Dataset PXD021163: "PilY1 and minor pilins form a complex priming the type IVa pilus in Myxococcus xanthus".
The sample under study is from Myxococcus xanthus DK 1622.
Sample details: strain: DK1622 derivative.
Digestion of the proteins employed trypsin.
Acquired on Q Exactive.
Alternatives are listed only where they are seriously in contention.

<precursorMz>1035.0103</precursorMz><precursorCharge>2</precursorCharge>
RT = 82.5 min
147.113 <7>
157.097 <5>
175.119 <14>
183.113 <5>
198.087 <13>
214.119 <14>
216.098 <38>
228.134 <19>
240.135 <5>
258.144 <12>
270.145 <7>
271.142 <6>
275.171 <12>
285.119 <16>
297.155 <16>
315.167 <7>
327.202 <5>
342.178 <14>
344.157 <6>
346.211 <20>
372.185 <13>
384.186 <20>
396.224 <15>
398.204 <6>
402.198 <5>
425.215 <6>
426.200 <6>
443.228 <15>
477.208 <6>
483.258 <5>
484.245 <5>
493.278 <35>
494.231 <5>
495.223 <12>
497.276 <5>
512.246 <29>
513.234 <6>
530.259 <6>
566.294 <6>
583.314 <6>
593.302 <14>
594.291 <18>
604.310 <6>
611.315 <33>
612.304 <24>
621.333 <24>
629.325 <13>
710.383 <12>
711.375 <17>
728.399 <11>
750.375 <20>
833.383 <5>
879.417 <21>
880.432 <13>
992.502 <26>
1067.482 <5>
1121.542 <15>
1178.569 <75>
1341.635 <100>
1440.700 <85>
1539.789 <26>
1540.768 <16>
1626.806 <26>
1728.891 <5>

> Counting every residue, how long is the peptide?
19 residues long.

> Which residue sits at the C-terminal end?
K (lysine).

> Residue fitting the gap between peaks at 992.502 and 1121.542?
The two peaks differ by 129.040; this matches glutamate (E), residue mass 129.043.

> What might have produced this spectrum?
#1 AGVNTSVVYGELEEQFAQK: very strong

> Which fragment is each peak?
- y1, 147.113
- GV internal, 157.097
- NT-H2O internal, 198.087
- VN internal, 214.119
- NT internal, 216.098
- b3, 228.134
- y2-NH3, 258.144
- GVN internal, 271.142
- y2, 275.171
- VNT-H2O internal, 297.155
- VNT internal, 315.167
- b4, 342.178
- y3, 346.211
- GVNT internal, 372.185
- VNTS internal, 402.198
- b5-H2O, 425.215
- b5-NH3, 426.200
- b5, 443.228
- y4, 493.278
- b6-H2O, 512.246
- b6-NH3, 513.234
- b6, 530.259
- y5-NH3, 604.310
- b7-H2O, 611.315
- b7-NH3, 612.304
- y5, 621.333
- b7, 629.325
- b8-H2O, 710.383
- b8-NH3, 711.375
- b8, 728.399
- y6, 750.375
- y7, 879.417
- y8, 992.502
- y9, 1121.542
- y10, 1178.569
- y11, 1341.635
- y12, 1440.700
- y13, 1539.789
- y14, 1626.806